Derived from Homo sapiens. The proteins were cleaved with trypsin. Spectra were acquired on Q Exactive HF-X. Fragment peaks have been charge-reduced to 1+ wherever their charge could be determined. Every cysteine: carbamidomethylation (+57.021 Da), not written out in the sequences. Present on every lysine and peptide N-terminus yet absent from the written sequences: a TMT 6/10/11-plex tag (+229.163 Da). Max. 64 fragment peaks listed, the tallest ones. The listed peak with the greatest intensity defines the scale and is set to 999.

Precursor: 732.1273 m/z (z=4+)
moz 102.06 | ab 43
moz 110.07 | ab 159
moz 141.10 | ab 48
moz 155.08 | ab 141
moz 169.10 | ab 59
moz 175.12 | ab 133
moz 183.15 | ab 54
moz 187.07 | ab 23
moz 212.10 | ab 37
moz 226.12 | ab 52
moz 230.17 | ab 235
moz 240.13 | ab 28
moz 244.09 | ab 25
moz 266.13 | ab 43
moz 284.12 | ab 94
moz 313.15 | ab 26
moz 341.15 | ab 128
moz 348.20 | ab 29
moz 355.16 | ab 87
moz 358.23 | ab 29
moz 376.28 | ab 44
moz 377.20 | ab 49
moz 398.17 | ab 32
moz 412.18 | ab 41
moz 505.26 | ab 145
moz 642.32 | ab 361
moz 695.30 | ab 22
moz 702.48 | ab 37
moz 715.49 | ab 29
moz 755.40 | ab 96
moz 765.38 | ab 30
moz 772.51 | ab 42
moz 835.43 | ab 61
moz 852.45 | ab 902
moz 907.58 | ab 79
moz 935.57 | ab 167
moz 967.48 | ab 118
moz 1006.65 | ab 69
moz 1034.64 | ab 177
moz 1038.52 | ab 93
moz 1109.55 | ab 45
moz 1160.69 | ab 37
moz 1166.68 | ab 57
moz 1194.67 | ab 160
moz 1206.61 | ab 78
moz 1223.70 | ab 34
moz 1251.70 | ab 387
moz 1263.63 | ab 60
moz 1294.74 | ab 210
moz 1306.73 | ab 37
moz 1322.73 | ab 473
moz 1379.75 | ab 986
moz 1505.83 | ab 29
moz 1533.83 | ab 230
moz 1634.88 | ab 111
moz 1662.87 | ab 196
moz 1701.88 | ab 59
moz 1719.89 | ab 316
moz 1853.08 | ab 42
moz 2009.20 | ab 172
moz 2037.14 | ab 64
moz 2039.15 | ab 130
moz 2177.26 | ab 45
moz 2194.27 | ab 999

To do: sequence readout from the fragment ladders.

The neutral mass is 2924.480 Da for the 4+ precursor at m/z 732.1273.

With water plus a proton (19.018) as the starting point, the y ladder from the C-terminus reads:
y1 175.12: +156.10 = R
y3 377.20: +202.08 = a gap that fits A + M, or T + T (order open)
y4 505.26: +128.06 = Q
y5 642.32: +137.06 = H
y6 755.40: +113.08 = L/I
y7 852.45: +97.05 = P
y8 967.48: +115.03 = D
y9 1038.52: +71.04 = A
y10 1109.55: +71.03 = A
y11 1206.61: +97.06 = P
y12 1263.63: +57.02 = G
From: last y ion; to: whole peptide (MH+); difference: 1661.86 = an unassigned stretch

The b ions, taken from the N-terminus, build up from a proton (1.007):
b1 358.23: +357.22 = Q with the terminal +229.16
b2 715.49: +357.26 = K(+229.16)
b3 772.51: +57.02 = G
b4 935.57: +163.06 = Y
b5 1034.64: +99.07 = V
b6 1194.67: +160.03 = C(+57.02)
b7 1251.70: +57.03 = G
b8 1322.73: +71.03 = A
b9 1379.75: +57.02 = G
b11 1533.83: +154.08 = a gap that fits G + P (order open)
b12 1662.87: +129.04 = E
b13 1719.89: +57.02 = G

Result: QKGYVCGAG{154.08}EGPAADPLHQ{202.08}R, incomplete where a mass is shown. L = Leu or Ile.

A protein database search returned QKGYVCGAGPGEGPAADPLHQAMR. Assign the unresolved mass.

The gap of 154.08 is PG, calculated 154.074.
The gap of 202.08 is AM, calculated 202.078.
Total: 2924.479 Da calculated, 2924.480 Da from the precursor.

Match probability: 0.99
What each peak is: immonium E at 102.06 | immonium H at 110.07 | int(PA-CO) at 141.10 | int(GP) at 155.08 | int(PA) at 169.10 | y(1) at 175.12 | int(GE) at 187.07 | int(GPG) at 212.10 | int(AGP) at 226.12 | intact tag at 230.17 | int(PAA) at 240.13 | int(GEG) at 244.09 | int(HQ) at 266.13 | int(PGE) at 284.12 | y(5)-NH3^2 at 313.15 | int(GPGE) at 341.15 | int(PLH) at 348.20 | int(EGPA) at 355.16 | b(1) at 358.23 | y(3) at 377.20 | y(4) at 505.26 | y(5) at 642.32 | b(2) at 715.49 | y(6) at 755.40 | b(3) at 772.51 | y(7)-NH3 at 835.43 | y(7) at 852.45 | a(4) at 907.58 | b(4) at 935.57 | y(8) at 967.48 | a(5) at 1006.65 | b(5) at 1034.64 | y(9) at 1038.52 | y(10) at 1109.55 | a(6) at 1166.68 | b(6) at 1194.67 | y(11) at 1206.61 | a(7) at 1223.70 | b(7) at 1251.70 | y(12) at 1263.63 | a(8) at 1294.74 | b(8) at 1322.73 | b(9) at 1379.75 | a(11) at 1505.83 | b(11) at 1533.83 | a(12) at 1634.88 | b(12) at 1662.87 | b(13)-H2O at 1701.88 | b(13) at 1719.89